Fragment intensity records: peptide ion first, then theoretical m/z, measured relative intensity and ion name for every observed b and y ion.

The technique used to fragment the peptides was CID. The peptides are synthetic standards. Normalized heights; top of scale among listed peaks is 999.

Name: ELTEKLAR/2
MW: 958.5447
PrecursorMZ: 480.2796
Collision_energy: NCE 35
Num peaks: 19
175.119 120 y1
243.134 100 b2
244.171 40 y4 2+
246.156 220 y2
301.163 20 b5 2+
308.692 70 y5 2+
344.182 70 b3
357.705 40 b6 2+
359.240 999 y3
393.224 20 b7 2+
415.758 549 y7 2+
473.224 150 b4
487.335 330 y4
601.319 50 b5
616.378 260 y5
714.403 50 b6
717.425 490 y6
785.440 80 b7
830.509 40 y7

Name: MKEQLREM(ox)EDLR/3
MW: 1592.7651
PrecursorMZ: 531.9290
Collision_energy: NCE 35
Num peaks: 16
175.119 30 y1
260.143 60 b2
288.203 829 y2
389.185 50 b3
393.718 10 b6 2+
458.239 10 b7 2+
482.729 90 y7 2+
517.244 20 b4
539.271 20 y8 2+
603.301 150 y9 2+
630.328 20 b5
653.792 999 b10 2+
667.822 769 y10 2+
710.334 20 b11 2+
731.870 270 y11 2+
808.351 10 y6

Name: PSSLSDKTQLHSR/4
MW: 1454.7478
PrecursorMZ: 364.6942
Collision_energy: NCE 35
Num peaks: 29
175.119 60 y1
185.092 50 b2
200.109 70 y3 2+
256.651 30 y4 2+
262.151 210 y2
272.124 30 b3
290.503 120 y7 3+
320.680 10 y5 2+
328.846 50 y8 3+
358.185 120 b7 2+
371.204 70 y6 2+
385.208 60 b4
395.551 140 y10 3+
399.210 290 y3
424.562 270 y11 3+
427.886 20 b12 3+
435.251 110 y7 2+
453.572 999 y12 3+
472.240 60 b5
492.765 140 y8 2+
512.294 90 y4
529.280 10 b10 2+
536.281 330 y9 2+
587.267 70 b6
592.823 180 y10 2+
636.339 40 y11 2+
640.353 20 y5
641.325 10 b12 2+
741.400 30 y6

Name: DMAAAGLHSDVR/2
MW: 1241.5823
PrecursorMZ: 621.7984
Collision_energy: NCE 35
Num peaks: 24
247.075 70 b2
274.187 739 y2
318.112 80 b3
384.179 30 b8 2+
389.149 80 b4
392.209 20 y7 2+
427.695 60 b9 2+
460.186 70 b5
463.246 80 y9 2+
476.246 80 y4
485.208 20 b10 2+
498.765 140 y10 2+
517.208 50 b6
564.285 130 y11 2+
613.305 579 y5
630.292 40 b7
726.389 90 y6
767.350 70 b8
783.411 310 y7
854.448 250 y8
925.485 60 y9
969.409 999 b10
996.522 40 y10
1068.478 40 b11

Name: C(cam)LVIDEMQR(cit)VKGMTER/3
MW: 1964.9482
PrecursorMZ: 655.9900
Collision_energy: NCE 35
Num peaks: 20
274.122 130 b2
361.187 20 y6 2+
373.190 280 b3
410.721 20 y7 2+
486.274 50 b4
489.263 20 y8 2+
536.250 30 y4
553.293 30 y9 2+
573.768 10 b9 2+
593.271 50 y5
601.301 30 b5
618.813 60 y10 2+
683.334 100 y11 2+
721.366 10 y6
730.344 10 b6
740.848 380 y12 2+
797.390 949 y13 2+
820.435 10 y7
846.924 999 y14 2+
903.466 20 y15 2+

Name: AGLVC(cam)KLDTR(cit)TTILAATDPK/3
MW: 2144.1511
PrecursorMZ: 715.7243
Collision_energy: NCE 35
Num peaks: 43
242.150 50 b3
244.166 470 y2
341.218 110 b4
358.203 20 y7 2+
359.193 330 y3
414.745 10 y8 2+
429.231 20 b8 2+
460.240 220 y4
465.269 20 y9 2+
479.755 20 b9 2+
501.249 60 b5
515.793 40 y10 2+
531.277 629 y5
558.298 300 b10 2+
594.335 30 y11 2+
602.314 959 y6
608.821 250 b11 2+
629.344 140 b6
644.859 120 y12 2+
659.345 210 b12 2+
742.428 110 b7
758.914 70 y14 2+
772.429 749 b14 2+
807.948 280 b15 2+
822.962 50 y15 2+
828.483 420 y8
843.466 420 b16 2+
857.455 160 b8
893.990 999 b17 2+
902.977 190 y16 2+
929.530 300 y9
951.504 470 b18 2+
952.512 260 y17 2+
958.503 90 b9
1000.030 40 b19 2+
1009.054 20 y18 2+
1030.578 260 y10
1037.564 20 y19 2+
1115.588 80 b10
1187.663 10 y11
1216.635 30 b11
1317.683 20 b12
1430.767 30 b13

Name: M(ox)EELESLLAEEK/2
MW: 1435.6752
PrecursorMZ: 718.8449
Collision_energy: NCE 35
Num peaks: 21
276.155 120 y2
277.085 260 b2
405.198 250 y3
406.128 470 b3
476.235 689 y4
519.212 310 b4
580.806 20 y10 2+
589.319 579 y5
648.255 410 b5
702.403 210 y6
735.287 40 b6
789.435 949 y7
848.371 180 b7
918.478 999 y8
961.455 330 b8
1031.562 839 y9
1032.492 350 b9
1160.604 679 y10
1161.534 230 b10
1289.647 40 y11
1290.577 130 b11

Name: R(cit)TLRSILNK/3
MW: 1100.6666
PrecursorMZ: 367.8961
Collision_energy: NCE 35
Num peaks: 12
130.074 20 b2 2+
147.113 50 y1
187.624 30 y3 2+
244.166 20 y4 2+
261.156 80 y2
287.682 10 y5 2+
374.240 999 y3
422.274 390 y7 2+
472.798 300 y8 2+
478.288 50 b8 2+
487.324 60 y4
574.356 70 y5

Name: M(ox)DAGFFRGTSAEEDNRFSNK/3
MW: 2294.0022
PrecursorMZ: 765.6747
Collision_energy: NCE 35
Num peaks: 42
263.070 122 b2
334.107 73 b3
348.188 24 y3
383.204 463 y6 2+
391.128 24 b4
440.717 98 y7 2+
495.256 49 y4
500.221 49 b9 2+
505.239 171 y8 2+
538.197 49 b5
569.760 49 y9 2+
579.256 73 b11 2+
605.278 73 y10 2+
643.777 146 b12 2+
648.794 49 y11 2+
651.357 73 y5
685.265 49 b6
699.318 146 y12 2+
708.298 146 b13 2+
727.829 219 y13 2+
805.880 73 y14 2+
822.833 24 b15 2+
841.366 49 b7
879.414 195 y15 2+
880.427 195 y7
898.388 73 b8
900.884 195 b16 2+
952.948 292 y16 2+
974.418 195 b17 2+
981.459 853 y17 2+
999.435 98 b9
1009.470 171 y8
1016.977 999 y18 2+
1017.934 341 b18 2+
1074.956 341 b19 2+
1086.467 49 b10
1138.512 49 y9
1157.504 98 b11
1209.549 24 y10
1286.547 73 b12
1415.590 24 b13
1530.617 98 b14

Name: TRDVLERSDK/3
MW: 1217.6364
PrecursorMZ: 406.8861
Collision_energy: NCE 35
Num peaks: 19
129.582 80 b2 2+
147.113 80 y1
187.095 10 b3 2+
253.140 50 y4 2+
258.156 20 b2
349.172 10 y3
373.183 200 b3
374.203 70 y6 2+
423.738 210 y7 2+
435.743 40 b7 2+
472.251 180 b4
479.259 20 b8 2+
481.251 40 y8 2+
505.273 30 y4
536.773 999 b9 2+
585.336 40 b5
634.315 70 y5
714.378 40 b6
747.400 20 y6